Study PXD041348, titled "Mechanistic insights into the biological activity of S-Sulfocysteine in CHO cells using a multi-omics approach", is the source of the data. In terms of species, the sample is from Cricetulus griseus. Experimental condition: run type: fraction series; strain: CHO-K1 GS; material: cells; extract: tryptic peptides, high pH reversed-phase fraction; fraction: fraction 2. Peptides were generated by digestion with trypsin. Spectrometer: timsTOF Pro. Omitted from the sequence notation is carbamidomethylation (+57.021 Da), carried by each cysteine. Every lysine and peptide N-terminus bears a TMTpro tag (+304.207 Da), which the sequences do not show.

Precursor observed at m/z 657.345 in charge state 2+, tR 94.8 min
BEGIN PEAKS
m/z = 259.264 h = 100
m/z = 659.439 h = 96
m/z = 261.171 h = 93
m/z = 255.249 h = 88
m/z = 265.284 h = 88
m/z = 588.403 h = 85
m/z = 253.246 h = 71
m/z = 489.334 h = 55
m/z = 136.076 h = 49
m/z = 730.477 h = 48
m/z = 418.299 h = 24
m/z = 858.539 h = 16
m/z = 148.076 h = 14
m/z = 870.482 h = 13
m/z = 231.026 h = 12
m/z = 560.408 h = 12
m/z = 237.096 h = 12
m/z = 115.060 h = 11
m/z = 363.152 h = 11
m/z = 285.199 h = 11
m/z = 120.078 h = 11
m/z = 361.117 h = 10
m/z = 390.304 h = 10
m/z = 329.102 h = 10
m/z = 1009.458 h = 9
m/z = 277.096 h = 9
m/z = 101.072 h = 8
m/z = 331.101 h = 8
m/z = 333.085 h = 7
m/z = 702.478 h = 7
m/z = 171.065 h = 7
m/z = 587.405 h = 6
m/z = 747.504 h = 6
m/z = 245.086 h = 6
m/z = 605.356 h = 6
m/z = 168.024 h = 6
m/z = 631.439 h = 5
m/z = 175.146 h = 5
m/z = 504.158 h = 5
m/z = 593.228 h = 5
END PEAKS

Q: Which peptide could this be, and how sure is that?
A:
1) IAVAAQNCY | 0.98

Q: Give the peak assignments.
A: 101.072: immonium Q | 136.076: immonium Y | 390.304: a1 | 418.299: b1 | 489.334: b2 | 560.408: a3 | 588.403: b3 | 659.439: b4 | 702.478: a5 | 730.477: b5 | 858.539: b6

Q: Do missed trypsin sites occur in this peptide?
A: No, none.